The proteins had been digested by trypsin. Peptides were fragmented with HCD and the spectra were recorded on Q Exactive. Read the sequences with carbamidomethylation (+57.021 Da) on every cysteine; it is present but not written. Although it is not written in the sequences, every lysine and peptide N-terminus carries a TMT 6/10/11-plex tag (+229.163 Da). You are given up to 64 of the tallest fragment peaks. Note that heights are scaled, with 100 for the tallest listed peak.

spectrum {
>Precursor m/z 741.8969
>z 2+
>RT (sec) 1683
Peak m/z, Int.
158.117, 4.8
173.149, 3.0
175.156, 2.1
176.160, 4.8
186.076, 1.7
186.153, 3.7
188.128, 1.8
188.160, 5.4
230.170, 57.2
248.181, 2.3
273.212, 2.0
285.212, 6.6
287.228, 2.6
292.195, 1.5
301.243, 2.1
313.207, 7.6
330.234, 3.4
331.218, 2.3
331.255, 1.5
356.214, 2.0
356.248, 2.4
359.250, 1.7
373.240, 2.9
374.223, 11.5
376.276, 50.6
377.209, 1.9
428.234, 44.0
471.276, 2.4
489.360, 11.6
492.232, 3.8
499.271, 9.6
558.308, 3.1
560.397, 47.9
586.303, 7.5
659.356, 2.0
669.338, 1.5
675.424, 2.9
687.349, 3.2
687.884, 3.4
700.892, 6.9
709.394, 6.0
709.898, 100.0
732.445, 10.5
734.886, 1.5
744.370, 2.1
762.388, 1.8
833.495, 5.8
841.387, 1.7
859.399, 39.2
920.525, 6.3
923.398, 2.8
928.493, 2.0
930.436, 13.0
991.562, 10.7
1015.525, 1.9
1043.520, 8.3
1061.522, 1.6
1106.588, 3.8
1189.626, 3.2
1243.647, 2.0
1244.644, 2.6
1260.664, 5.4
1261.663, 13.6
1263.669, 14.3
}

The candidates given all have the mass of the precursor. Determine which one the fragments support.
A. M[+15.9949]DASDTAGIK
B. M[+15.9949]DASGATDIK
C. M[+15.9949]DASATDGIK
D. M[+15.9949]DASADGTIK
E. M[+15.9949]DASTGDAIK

E.

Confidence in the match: firm, 99%
Peak annotations: {"709.898": "p-CH4SO^2+", "230.170": "cleaved tag", "376.276": "y1", "560.397": "y3", "428.234": "b2-CH4SO", "859.399": "b7-CH4SO", "930.436": "b8-CH4SO", "489.360": "y2", "991.562": "y8", "732.445": "y5", "499.271": "b3-CH4SO", "1043.520": "b9-CH4SO", "586.303": "b4-CH4SO", "920.525": "y7", "833.495": "y6", "492.232": "b2", "1106.588": "y9", "687.349": "b5-CH4SO", "675.424": "y4", "923.398": "b7", "744.370": "b6-CH4SO", "377.209": "b1", "359.250": "y1-NH3"}